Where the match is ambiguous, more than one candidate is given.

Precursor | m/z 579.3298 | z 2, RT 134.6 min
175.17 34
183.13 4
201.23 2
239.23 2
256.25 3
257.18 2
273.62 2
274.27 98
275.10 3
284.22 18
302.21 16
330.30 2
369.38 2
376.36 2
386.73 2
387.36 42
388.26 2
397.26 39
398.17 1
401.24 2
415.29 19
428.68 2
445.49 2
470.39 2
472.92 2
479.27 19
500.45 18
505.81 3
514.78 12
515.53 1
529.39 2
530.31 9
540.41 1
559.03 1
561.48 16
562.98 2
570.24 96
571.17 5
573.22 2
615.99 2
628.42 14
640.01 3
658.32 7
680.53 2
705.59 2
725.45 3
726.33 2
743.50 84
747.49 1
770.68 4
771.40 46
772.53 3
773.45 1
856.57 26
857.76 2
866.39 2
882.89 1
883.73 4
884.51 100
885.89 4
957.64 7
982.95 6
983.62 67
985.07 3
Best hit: [Acetyl]-SATLDQLLVR
Confidence: 99%
Modifications: acetylation on the N-terminus | Molecular formula: C50H88N14O17 | Matched intensity: 89% | Bonds covered: 9 of 9 | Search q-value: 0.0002 | Residues the ladder does not order: none
Peaks accounted for:
175.17 y1
183.13 b2-H2O
256.25 y2-H2O
274.27 y2
284.22 b3-H2O
302.21 b3
387.36 y3
388.26 y3 13C
397.26 b4-H2O
398.17 b4-H2O 13C
415.29 b4
479.27 y8++
500.45 y4
514.78 y9++
530.31 b5
570.24 precursor-H2O++
628.42 y5
658.32 b6
725.45 y6-H2O
743.50 y6
771.40 b7
772.53 b7 13C
856.57 y7
857.76 y7 13C
884.51 b8
957.64 y8
983.62 b9

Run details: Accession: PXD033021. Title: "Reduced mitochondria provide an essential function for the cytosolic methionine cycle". Sample origin: Paratrimastix pyriformis. Conditions of this sample: material: cells; tmt channels: differential centrifugation subcellular fractions (LOPIT). Digestion protease: trypsin. Spectra were acquired by CID fragmentation; the instrument was Orbitrap Fusion. MS2 resolution: low (0.5 m/z tolerance).